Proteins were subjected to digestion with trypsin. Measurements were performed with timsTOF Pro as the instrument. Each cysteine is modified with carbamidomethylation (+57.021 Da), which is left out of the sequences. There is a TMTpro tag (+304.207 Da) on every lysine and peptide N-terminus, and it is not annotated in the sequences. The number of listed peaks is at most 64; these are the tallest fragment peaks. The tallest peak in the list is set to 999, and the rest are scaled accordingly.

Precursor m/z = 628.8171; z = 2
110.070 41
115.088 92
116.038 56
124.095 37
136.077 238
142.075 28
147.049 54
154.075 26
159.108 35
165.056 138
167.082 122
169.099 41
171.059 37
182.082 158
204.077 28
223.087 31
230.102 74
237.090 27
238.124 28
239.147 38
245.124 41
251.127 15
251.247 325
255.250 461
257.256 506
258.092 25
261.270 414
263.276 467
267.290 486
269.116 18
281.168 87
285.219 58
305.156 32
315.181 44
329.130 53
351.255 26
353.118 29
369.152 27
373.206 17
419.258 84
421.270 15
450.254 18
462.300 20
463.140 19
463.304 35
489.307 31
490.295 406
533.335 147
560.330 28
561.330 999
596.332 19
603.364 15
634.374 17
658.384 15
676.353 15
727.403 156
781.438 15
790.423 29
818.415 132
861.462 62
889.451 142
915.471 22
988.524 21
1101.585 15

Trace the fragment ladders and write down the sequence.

The precursor's neutral mass is 1255.620 Da, given m/z 628.8171 and charge 2+.

The b ladder begins at 1.007 (a proton) and is read from the N-terminus:
b1 419.258: +418.251 = N with the terminal +304.21
b2 490.295: +71.037 = A
b3 561.330: +71.035 = A
b4 658.384: +97.054 = P
b5 818.415: +160.031 = C(+57.02)
b6 889.451: +71.036 = A
b7 988.524: +99.073 = V
Final b -> MH+ less water: 250.09 = maybe S + Y; order not shown

Result: NAAPCAV(250.09 Da), incomplete where a mass is shown.

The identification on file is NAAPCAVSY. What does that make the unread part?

Gap 250.09 -> SY (250.095)
The whole peptide comes to 1255.619 Da, against 1255.620 measured.

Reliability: 99%
What each peak is: 136.08: Imm-Y; 182.08: y(1); 269.12: y(2); 329.13: APC internal; 419.26: b(1); 462.30: a(2); 490.30: b(2); 533.34: a(3); 561.33: b(3); 658.38: b(4); 790.42: a(5); 818.42: b(5); 861.46: a(6); 889.45: b(6); 988.52: b(7)